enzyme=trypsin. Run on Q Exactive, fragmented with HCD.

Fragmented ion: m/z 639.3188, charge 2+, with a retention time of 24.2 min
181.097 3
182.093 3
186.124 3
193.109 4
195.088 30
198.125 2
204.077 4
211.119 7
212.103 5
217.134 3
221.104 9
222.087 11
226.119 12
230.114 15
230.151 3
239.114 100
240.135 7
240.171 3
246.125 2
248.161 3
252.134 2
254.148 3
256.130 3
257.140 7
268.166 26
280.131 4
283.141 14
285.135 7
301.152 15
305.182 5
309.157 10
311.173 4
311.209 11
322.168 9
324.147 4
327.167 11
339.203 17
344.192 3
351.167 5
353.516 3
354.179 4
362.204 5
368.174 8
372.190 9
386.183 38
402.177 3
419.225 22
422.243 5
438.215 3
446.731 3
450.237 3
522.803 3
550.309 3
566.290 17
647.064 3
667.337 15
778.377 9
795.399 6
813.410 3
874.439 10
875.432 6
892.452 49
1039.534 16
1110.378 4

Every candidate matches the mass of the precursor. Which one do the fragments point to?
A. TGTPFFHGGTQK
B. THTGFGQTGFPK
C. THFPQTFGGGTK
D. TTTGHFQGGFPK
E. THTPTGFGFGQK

Result: C, THFPQTFGGGTK. b and y ions matched: 0 for A, 2 for B, 11 for C, 0 for D and 2 for E.

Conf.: 99%
Explained peaks:
- 248.161: y_2
- 305.182: y_3
- 362.204: y_4
- 419.225: y_5
- 566.290: y_6
- 667.337: y_7
- 795.399: y_8
- 892.452: y_9
- 446.731: y_9²⁺
- 239.114: b_2
- 386.183: b_3
- 230.151: y_2-H2O
- 344.192: y_4-H2O
- 778.377: y_8-NH3
- 874.439: y_9-H2O
- 875.432: y_9-NH3
- 438.215: y_9-NH3²⁺
- 221.104: b_2-H2O
- 368.174: b_3-H2O
- 211.119: a_2
- 198.125: internal-PQ-CO
- 212.103: internal-QT-H2O
- 226.119: internal-PQ
- 230.114: internal-QT
- 257.140: internal-HF-CO
- 285.135: internal-HF
- 309.157: internal-PQT-H2O
- 327.167: internal-PQT